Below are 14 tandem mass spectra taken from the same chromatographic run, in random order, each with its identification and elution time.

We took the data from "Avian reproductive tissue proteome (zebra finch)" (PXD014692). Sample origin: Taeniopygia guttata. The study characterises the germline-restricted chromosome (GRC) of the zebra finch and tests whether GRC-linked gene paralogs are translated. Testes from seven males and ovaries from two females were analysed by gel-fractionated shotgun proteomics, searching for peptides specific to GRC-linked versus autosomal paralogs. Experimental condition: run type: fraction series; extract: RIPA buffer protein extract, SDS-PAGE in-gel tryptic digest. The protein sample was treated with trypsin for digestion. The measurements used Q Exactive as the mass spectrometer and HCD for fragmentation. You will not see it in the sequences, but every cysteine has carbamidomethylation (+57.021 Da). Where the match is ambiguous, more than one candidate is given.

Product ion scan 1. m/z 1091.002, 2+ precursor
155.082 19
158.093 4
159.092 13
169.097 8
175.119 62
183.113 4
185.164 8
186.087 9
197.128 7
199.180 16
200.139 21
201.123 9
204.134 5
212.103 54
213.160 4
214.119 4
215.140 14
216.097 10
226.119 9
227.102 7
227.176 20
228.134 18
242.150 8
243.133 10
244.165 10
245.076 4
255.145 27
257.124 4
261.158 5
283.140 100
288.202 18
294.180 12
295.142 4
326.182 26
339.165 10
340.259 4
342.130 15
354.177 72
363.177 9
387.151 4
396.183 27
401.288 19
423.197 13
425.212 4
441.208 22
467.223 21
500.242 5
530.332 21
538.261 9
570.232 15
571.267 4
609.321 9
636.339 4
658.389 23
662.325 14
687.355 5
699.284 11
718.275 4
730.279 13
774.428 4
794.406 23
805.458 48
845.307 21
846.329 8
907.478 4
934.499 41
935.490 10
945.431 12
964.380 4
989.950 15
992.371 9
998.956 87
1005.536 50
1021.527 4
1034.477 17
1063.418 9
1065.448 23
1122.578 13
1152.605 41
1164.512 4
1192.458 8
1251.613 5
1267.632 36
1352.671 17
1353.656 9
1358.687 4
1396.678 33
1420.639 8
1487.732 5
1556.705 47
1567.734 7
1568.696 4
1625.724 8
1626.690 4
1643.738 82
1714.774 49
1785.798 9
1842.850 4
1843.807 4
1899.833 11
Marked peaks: 283.140 int. APGG, 998.956 y18++, 1643.738 y13, 354.177 int. PGGAA, 175.119 y1, 212.103 int. PGG, 1005.536 y8, 1714.774 y14, 805.458 y6, 1556.705 y12, 934.499 y7, 1152.605 y9, 1267.632 y10, 1396.678 y11, 396.183 b5, 658.389 y5, 441.208 int. PGGAAS, 467.223 b6, 530.332 y4, 227.176 int. LL, 401.288 y3, 155.082 int. PG, 288.202 y2, 1034.477 y19++, 199.180 int. LL-CO, 989.950 y18-H2O++, 215.140 int. EL-CO, 339.165 b4, 243.133 int. EL, 1785.798 y15, 226.119 int. APG, 186.087 int. GGA, 538.261 b7, 169.097 int. AP, 1625.724 y13-H2O, 1842.850 y16, 257.124 int. GGAA, 245.076 int. ED, 158.093 y1-NH3
Call: (ac)-AAPGGAASCEDFAEFQELLR [very high]
Recorded at 199.4 min

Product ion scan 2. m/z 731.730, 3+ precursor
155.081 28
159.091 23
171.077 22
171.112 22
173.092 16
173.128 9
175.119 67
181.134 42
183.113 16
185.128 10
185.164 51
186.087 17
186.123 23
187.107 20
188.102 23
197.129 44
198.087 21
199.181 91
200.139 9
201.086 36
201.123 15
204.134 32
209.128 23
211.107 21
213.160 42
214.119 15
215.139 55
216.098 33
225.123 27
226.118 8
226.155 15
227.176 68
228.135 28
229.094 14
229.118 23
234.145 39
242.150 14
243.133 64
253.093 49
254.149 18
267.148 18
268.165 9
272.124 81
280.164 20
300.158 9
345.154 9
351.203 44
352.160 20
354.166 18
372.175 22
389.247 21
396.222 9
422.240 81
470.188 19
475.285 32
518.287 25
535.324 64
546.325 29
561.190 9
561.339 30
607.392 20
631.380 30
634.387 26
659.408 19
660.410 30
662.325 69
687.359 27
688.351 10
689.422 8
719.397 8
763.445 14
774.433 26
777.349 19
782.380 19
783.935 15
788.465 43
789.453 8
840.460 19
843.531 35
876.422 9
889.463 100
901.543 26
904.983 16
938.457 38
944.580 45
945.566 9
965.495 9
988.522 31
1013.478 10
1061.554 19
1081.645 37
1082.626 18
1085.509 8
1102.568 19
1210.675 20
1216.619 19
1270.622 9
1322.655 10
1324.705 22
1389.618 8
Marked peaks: 272.124 b3, 175.119 y1, 944.580 y8, 1081.645 y9, 843.531 y7, 631.380 y5, 518.287 y4, 186.123 y3-H2O++, 1324.705 y11, 389.247 y3, 1210.675 y10, 840.460 y14++, 1061.554 y18++, 904.983 y15++, 783.935 y13++, 965.495 b9-H2O, 719.397 y12++
Call: AAELELELNEHTLVIETLR [very high]
Recorded at 181.7 min

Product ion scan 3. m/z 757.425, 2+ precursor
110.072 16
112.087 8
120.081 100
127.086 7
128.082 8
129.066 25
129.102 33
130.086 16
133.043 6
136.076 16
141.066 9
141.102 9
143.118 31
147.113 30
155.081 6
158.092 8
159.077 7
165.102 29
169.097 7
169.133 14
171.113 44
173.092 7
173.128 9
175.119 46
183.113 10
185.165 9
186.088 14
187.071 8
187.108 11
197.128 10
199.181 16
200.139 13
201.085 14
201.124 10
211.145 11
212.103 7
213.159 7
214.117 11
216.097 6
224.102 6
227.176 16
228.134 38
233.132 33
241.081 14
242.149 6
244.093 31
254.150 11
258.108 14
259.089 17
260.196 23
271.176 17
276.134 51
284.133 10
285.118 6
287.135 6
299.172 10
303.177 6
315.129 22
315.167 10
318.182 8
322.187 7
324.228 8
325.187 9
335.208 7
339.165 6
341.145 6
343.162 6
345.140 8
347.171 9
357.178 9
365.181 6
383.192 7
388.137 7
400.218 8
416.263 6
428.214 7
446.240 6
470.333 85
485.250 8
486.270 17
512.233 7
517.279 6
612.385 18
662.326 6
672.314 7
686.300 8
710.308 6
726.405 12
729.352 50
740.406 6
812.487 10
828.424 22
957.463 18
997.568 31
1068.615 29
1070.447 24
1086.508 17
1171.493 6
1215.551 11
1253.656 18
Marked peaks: 120.081 immonium F, 470.333 y4, 171.113 b2, 129.102 y1-H2O, 997.568 y9, 143.118 a2, 147.113 y1, 1068.615 y10, 260.196 y2, 315.129 int. GQE, 130.086 y1-NH3, 812.487 y7, 347.171 int. FQA, 324.228 int. PIL, 318.182 b3, 517.279 b5, 343.162 int. ENV, 446.240 b4
Call: AVFQAGQENVPILK [very high]
Recorded at 118.9 min

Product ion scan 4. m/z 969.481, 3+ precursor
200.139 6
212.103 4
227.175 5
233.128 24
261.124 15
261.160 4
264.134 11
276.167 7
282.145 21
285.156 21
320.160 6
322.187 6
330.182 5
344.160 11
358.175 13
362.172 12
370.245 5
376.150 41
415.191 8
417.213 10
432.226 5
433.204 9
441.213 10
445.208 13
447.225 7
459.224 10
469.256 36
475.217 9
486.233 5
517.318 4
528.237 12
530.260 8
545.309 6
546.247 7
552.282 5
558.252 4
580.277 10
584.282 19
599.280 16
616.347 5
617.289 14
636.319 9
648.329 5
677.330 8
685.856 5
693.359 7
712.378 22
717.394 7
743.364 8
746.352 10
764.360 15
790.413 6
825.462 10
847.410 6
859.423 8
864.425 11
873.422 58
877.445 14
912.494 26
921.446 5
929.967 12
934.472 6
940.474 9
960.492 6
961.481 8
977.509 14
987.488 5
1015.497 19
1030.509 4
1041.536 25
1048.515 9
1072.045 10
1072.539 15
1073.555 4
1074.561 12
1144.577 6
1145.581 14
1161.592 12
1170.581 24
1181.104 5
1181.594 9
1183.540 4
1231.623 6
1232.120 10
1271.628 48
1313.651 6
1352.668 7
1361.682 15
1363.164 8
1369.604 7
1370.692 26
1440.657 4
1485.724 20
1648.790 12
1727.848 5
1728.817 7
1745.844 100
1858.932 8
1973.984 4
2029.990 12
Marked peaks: 1745.844 y14, 873.422 y14++, 1271.628 y10, 376.150 int. PYD, 469.256 y3, 912.494 y7, 1370.692 y11, 1041.536 y8, 1170.581 y9, 233.128 int. PY-CO, 712.378 y5, 282.145 b3, 285.156 int. LGN, 1485.724 y12, 584.282 y4, 1015.497 y17++, 599.280 b6-H2O, 764.360 b7, 261.124 int. PY, 1072.539 y18++ 13C, 1361.682 y23++, 877.445 b8, 617.289 b6, 1145.581 y19++, 358.175 int. PPY, 445.208 b4, 2029.990 y17, 1648.790 y13, 929.967 y15++, 1161.592 b11, 362.172 int. PYT, 344.160 int. PYT-H2O, 264.134 b3-H2O, 864.425 y14-H2O++, 580.277 int. PYTAF, 825.462 y6, 1232.120 y21++ 13C, 1072.045 y18++, 459.224 int. PPYT, 417.213 a4, 746.352 b7-H2O, 940.474 y24+++, 475.217 int. PYDV, 1048.515 b10, 636.319 y10++, 677.330 y11-NH3++, 743.364 y12++, 530.260 int. PPYTA, 1858.932 y15, 693.359 int. PYTAFL, 1728.817 y14-NH3, 934.472 b9, 320.160 int. TAF, 322.187 y2, 1231.623 y21++, 1144.577 b11-NH3, 921.446 y15-NH3++, 1727.848 y14-H2O, 1181.104 y20++, 432.226 int. FLGN, 685.856 y11++, 261.160 int. FL, 1030.509 b10-H2O
Call: SPPYTAFLGNLPYDVTEESIKDFFR [very high]
Recorded at 216.5 min

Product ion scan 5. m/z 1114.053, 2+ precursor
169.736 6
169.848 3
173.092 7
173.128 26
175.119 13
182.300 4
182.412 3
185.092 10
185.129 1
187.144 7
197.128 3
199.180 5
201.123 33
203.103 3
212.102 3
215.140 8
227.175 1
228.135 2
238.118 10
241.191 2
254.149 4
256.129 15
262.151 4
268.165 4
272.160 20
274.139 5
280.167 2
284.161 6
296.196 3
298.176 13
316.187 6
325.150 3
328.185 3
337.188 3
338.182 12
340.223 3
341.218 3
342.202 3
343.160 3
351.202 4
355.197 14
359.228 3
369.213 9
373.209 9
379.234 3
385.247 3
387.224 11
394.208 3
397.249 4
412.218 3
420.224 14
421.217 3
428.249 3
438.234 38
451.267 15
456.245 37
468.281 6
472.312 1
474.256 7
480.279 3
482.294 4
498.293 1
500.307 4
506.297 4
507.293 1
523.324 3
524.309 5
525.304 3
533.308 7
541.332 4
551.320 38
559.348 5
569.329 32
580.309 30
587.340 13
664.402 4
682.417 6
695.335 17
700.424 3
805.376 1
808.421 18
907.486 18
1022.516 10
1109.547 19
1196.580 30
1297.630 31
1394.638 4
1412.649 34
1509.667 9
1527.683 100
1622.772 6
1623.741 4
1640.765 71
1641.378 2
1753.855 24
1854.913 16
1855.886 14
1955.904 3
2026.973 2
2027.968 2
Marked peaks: 1527.683 y13, 1640.765 y14, 456.245 b5-H2O, 1412.649 y12, 201.123 b2, 569.329 b6-H2O, 1297.630 y11, 580.309 y4, 1196.580 y10, 173.128 a2, 1753.855 y15, 272.160 b3, 1109.547 y9, 907.486 y7, 808.421 y6, 695.335 y5, 1854.913 y16, 256.129 int. ATT-H2O, 451.267 y3, 355.197 b4-H2O, 175.119 y1, 587.340 b6, 298.176 int. TTL-H2O, 338.182 y2, 387.224 int. IATT, 185.092 int. TT-H2O, 1022.516 y8, 1509.667 y13-H2O, 373.209 b4, 215.140 int. TL, 474.256 b5, 187.144 int. TL-CO, 173.092 int. AT, 682.417 b7-H2O, 316.187 int. TTL, 559.348 a6, 274.139 int. ATT, 199.180 int. LI-CO, 1623.741 y14-NH3, 254.149 b3-H2O, 1394.638 y12-H2O, 328.185 int. DVL, 342.202 int. LID, 700.424 b7, 197.128 int. TL-H2O, 203.103 int. TT, 2027.968 y18 13C, 2026.973 y18, 185.129 int. IA, 227.175 int. LI
Call: SIATTLIDDTSSDVLDELYR [very high]
Recorded at 206.3 min

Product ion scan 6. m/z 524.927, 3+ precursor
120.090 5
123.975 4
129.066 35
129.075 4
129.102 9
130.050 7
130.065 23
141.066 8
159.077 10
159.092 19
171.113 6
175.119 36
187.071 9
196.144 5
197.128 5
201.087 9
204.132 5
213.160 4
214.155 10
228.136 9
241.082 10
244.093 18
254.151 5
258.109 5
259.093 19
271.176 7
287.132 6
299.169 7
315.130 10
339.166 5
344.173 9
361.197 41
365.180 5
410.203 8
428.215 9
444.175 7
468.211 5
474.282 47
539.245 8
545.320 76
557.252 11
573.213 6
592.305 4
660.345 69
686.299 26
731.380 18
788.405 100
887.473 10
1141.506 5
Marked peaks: 788.405 y7, 545.320 y4, 660.345 y5, 474.282 y3, 361.197 y2, 175.119 y1, 129.066 int. GA, 686.299 b7, 259.093 int. EE, 159.092 immonium W, 731.380 y6, 244.093 int. GAD, 557.252 b6, 241.082 int. EE-H2O, 887.473 y8, 315.130 int. GGAE, 159.077 int. AD-CO, 344.173 y2-NH3, 228.136 b3, 428.215 b5, 201.087 int. AE, 187.071 int. AD, 410.203 b5-H2O, 539.245 b6-H2O, 299.169 b4, 271.176 a4, 171.113 b2, 258.109 int. GAE
Call: LGGAEEEVGADALWR [very high]
Recorded at 117.3 min

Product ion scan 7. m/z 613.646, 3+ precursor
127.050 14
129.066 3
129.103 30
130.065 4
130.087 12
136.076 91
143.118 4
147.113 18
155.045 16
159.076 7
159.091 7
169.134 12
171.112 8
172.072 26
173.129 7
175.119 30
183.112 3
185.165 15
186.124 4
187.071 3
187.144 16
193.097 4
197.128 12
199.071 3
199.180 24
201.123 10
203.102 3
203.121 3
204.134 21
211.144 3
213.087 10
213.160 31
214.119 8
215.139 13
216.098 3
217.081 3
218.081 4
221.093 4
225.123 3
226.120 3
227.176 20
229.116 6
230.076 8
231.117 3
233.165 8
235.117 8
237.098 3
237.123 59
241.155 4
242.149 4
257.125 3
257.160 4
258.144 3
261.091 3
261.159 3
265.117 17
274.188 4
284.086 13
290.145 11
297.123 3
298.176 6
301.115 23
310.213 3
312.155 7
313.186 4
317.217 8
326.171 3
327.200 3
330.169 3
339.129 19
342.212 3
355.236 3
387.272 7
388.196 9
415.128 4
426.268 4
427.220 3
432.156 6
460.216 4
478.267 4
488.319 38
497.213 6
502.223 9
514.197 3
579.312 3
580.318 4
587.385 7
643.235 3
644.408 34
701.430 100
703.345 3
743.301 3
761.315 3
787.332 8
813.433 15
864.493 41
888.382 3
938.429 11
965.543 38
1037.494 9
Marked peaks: 701.430 y7, 136.076 immonium Y, 237.123 int. TY-CO, 864.493 y8, 488.319 y4, 965.543 y9, 644.408 y6, 213.160 int. LV, 175.119 y1, 172.072 b2, 301.115 b3, 265.117 int. TY, 155.045 b2-NH3, 187.144 int. TI-CO, 185.165 int. LV-CO, 215.139 int. TI, 284.086 b3-NH3, 197.128 int. TI-H2O, 201.123 int. VT, 214.119 int. GGV, 312.155 int. VET-H2O, 173.129 int. VT-CO, 387.272 y3, 587.385 y5, 229.116 int. VE, 432.156 b4, 415.128 b4-NH3, 221.093 int. YG, 193.097 int. YG-CO, 274.188 y2, 257.160 y2-NH3, 743.301 b7-H2O, 761.315 b7, 258.144 int. GVT, 183.112 int. VT-H2O, 330.169 int. VET, 203.121 int. MV-CO, 514.197 b5-NH3, 231.117 int. MV, 261.091 int. EM, 342.212 y7-H2O++, 643.235 b6-NH3
Call: GNEMVETITYGGVTLVR [very high]
Recorded at 166.9 min

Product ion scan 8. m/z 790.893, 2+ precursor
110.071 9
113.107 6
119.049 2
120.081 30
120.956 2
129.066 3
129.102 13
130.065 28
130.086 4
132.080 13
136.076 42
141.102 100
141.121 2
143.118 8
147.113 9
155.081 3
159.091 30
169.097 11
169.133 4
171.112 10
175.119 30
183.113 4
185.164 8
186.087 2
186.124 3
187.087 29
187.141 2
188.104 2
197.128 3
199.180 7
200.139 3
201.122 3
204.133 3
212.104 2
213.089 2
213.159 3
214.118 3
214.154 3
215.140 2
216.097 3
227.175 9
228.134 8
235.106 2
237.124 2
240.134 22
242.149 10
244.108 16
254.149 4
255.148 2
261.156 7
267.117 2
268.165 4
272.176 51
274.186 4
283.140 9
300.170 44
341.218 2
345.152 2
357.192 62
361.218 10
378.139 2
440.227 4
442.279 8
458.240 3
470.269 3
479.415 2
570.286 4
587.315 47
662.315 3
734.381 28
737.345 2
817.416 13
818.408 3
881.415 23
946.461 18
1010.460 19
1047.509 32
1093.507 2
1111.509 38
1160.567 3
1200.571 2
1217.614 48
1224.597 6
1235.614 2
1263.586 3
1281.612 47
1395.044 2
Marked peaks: 357.192 b3, 272.176 a2, 1217.614 y11-CH4SO, 1281.612 y11, 587.315 y5, 300.170 b2, 1111.509 y9, 1047.509 y9-CH4SO, 120.081 immonium F, 175.119 y1, 159.091 immonium W, 734.381 y6, 881.415 y7, 1010.460 y8, 946.461 y8-CH4SO, 244.108 int. WG, 817.416 y7-CH4SO, 171.112 int. GL, 361.218 y3, 143.118 int. GL-CO, 1224.597 y10, 274.186 y2, 570.286 y5-NH3, 458.240 int. WGLT, 197.128 int. LT-H2O, 215.140 int. LT
Call: LWGLTEM(ox)FPESVR [very high]
Recorded at 169.1 min

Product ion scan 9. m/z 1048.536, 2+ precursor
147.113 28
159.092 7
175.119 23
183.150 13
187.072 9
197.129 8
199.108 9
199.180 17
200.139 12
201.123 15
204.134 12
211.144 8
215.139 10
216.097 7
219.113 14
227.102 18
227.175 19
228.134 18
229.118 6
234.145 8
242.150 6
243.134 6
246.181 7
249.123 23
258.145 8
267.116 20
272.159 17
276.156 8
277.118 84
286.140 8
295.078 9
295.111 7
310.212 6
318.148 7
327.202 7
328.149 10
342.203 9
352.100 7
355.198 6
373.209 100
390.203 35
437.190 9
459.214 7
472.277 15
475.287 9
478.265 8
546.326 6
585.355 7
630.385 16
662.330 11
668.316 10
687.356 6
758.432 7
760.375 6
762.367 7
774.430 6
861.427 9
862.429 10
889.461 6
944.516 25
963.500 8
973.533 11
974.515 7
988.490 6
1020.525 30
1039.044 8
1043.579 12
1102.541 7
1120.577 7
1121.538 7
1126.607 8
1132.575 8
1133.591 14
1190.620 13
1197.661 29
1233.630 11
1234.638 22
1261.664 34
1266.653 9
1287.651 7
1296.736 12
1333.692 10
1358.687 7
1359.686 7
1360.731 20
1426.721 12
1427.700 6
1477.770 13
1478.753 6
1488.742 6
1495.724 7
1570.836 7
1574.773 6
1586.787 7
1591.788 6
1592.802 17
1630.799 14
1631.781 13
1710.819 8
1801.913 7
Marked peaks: 1261.664 y11, 1197.661 y11-CH4SO, 147.113 y1, 944.516 y8, 1360.731 y12, 267.116 a2, 630.385 y6, 1190.620 y10, 1296.736 y12-CH4SO, 1043.579 y9, 159.092 immonium W, 758.432 y7, 295.111 b2, 246.181 y2
Call: YMSSGPIVAM(ox)VWQGLDVVK [very high]
Probable second peptide in the scan: FQLLDGSVTGEFVDLVPEK, 2+, precursor 1047.05. Ions: 276.156 y2, 373.209 y3, 472.277 y4, 1233.630 y11, 1591.788 y15
Recorded at 195.2 min

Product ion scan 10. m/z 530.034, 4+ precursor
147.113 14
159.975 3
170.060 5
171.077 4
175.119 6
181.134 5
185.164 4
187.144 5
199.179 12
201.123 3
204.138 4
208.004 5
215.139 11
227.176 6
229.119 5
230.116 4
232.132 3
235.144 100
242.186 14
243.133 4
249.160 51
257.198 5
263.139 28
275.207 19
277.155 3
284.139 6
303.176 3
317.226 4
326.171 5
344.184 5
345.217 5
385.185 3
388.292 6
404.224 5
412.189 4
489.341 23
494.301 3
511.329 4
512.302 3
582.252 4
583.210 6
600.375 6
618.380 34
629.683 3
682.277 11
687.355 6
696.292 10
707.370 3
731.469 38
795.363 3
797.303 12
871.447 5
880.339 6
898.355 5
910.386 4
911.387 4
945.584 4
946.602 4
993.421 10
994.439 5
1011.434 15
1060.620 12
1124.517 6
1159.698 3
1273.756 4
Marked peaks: 235.144 a2, 249.160 int. YI-CO, 731.469 y6, 618.380 y5, 263.139 b2, 489.341 y4, 275.207 y2, 147.113 y1, 242.186 int. LK, 1060.620 y9, 199.179 int. LL-CO, 215.139 int. TL, 600.375 y5-H2O, 388.292 y3, 227.176 int. LL, 871.447 y15++, 187.144 int. TL-CO, 257.198 y2-H2O, 326.171 int. LET-H2O, 344.184 int. LET, 229.119 int. ID, 243.133 int. LE, 945.584 y8, 1273.756 y11, 277.155 int. YI, 201.123 int. ID-CO, 1159.698 y10
Call: VYIDSEHNVDTLLETLKK [very high]
Recorded at 155.0 min

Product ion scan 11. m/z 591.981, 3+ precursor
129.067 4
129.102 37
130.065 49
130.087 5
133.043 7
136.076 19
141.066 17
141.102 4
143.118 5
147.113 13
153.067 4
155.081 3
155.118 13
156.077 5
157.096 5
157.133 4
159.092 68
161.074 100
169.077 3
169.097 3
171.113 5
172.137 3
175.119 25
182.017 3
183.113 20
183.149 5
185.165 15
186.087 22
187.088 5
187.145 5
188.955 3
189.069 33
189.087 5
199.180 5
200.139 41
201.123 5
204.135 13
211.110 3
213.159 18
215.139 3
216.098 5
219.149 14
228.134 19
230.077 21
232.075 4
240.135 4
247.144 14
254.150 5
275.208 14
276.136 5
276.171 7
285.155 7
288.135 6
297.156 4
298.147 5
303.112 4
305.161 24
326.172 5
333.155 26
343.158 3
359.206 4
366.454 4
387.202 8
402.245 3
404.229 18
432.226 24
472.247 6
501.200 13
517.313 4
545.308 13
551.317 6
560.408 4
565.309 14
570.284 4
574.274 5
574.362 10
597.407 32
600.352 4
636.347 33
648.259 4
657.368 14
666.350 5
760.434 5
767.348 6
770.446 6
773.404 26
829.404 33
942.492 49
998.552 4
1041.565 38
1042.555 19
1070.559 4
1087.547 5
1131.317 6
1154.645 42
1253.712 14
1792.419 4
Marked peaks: 161.074 a2, 942.492 y7, 1154.645 y9, 1041.565 y8, 129.102 y1-H2O, 189.069 b2, 829.404 y6, 333.155 int. GGAF, 186.087 int. GGA, 136.076 immonium Y, 275.208 y2, 1253.712 y10, 147.113 y1, 551.317 y4, 666.350 y5, 187.088 int. GGA 13C, 276.136 int. GAF, 130.087 y1-NH3, 303.112 b4
Call: GMGGAFVLVLYDEFKK [very high]
Recorded at 196.6 min

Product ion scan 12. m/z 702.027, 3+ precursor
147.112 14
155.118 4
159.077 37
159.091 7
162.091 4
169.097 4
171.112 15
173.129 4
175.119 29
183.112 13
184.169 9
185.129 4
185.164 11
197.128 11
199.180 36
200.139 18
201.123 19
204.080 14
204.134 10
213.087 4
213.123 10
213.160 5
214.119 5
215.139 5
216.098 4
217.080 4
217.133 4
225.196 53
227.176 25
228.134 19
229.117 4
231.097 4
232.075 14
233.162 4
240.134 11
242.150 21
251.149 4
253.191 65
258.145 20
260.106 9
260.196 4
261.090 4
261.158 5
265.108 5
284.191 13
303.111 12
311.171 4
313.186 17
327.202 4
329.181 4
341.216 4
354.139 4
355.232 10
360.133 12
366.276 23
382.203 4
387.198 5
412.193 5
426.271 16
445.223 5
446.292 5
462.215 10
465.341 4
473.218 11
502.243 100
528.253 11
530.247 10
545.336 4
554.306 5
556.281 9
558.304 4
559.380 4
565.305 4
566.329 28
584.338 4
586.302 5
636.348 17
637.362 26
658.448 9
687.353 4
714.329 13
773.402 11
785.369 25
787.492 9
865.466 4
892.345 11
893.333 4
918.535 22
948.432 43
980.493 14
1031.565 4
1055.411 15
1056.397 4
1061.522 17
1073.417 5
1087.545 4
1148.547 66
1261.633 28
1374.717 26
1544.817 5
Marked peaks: 1148.547 y9, 948.432 y7, 159.077 b2, 175.119 y1, 1261.633 y10, 1374.717 y11, 785.369 y6, 242.150 int. AGI, 258.145 b3, 313.186 int. AAGI, 1061.522 y8, 714.329 y5, 360.133 int. CAAG, 303.111 int. CAA, 240.134 b3-H2O, 355.232 int. AGIL, 1544.817 y13, 554.306 y4
Call: SAVCAAGILLSLYACHLER [high]
Recorded at 197.2 min

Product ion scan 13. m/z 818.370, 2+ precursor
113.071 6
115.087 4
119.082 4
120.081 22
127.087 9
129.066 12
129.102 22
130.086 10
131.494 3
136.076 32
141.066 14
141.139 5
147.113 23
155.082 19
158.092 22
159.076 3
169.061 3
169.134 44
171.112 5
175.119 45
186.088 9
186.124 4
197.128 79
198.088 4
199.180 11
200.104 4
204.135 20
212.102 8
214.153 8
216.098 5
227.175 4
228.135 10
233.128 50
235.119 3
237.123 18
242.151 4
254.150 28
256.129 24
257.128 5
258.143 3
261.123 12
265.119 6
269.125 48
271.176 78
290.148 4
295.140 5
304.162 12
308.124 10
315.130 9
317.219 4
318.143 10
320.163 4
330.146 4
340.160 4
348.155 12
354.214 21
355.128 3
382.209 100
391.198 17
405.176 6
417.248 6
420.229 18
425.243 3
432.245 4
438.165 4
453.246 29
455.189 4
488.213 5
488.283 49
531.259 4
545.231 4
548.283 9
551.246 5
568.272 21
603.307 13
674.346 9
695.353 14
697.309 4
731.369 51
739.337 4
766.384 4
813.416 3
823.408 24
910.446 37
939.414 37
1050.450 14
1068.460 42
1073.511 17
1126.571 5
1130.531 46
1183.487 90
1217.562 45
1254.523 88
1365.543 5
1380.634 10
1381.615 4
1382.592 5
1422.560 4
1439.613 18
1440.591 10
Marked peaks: 1130.531 y10, 1217.562 y11, 910.446 y8, 136.076 immonium Y, 256.129 b3, 823.408 y7, 147.113 y1, 129.102 y1-H2O, 120.081 immonium F, 420.229 y3, 1073.511 y9, 141.066 b2-H2O, 695.353 y5, 348.155 int. PYS, 228.135 a3, 318.143 int. GPY, 308.124 int. YSG, 1380.634 y12, 130.086 y1-NH3, 548.283 y4, 405.176 int. GPYS, 488.213 b5-H2O, 216.098 int. SGA, 766.384 y6, 531.259 y4-NH3, 545.231 b6-H2O, 739.337 y13++, 198.088 int. SGA-H2O, 330.146 int. PYS-H2O, 159.076 b2
Call: TGPYSGYSGAFQCLK [high]
Recorded at 108.4 min

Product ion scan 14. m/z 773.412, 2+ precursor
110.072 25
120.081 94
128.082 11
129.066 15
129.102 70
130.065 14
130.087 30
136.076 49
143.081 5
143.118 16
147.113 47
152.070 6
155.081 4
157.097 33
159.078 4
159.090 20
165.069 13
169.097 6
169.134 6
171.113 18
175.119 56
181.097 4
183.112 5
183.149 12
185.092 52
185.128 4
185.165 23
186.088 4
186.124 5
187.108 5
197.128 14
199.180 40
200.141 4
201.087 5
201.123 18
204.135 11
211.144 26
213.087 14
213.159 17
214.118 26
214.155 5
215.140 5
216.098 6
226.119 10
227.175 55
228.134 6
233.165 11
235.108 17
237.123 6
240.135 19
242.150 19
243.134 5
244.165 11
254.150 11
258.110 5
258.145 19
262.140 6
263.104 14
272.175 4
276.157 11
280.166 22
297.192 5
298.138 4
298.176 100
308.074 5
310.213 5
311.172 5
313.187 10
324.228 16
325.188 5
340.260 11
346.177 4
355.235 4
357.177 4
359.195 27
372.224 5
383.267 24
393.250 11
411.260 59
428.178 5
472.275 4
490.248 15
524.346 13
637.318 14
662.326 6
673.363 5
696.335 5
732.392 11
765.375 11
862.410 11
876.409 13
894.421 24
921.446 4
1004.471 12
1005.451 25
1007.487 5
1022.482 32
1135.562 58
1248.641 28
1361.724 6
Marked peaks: 298.176 b3, 120.081 immonium F, 129.102 y1-H2O, 411.260 b4, 1135.562 y9, 227.175 int. LL, 185.092 b2, 147.113 y1, 199.180 int. LL-CO, 157.097 a2, 1022.482 y8, 130.087 y1-NH3, 1248.641 y10, 211.144 int. PL, 1005.451 y8-NH3, 383.267 a4, 894.421 y7, 280.166 b3-H2O, 258.145 y2-H2O, 242.150 int. IQ, 235.108 int. FD-CO, 324.228 int. PLL, 490.248 y4, 263.104 int. FD, 637.318 y5, 524.346 b5, 876.409 y7-H2O, 183.149 int. PL-CO, 1004.471 y8-H2O, 276.157 y2, 765.375 y6, 393.250 b4-H2O, 340.260 int. LLI, 1361.724 y11, 258.110 int. QE, 214.155 int. IQ-CO, 355.235 int. LIQ
Call: SPLLIQEQFDVEK [very high]
Recorded at 135.9 min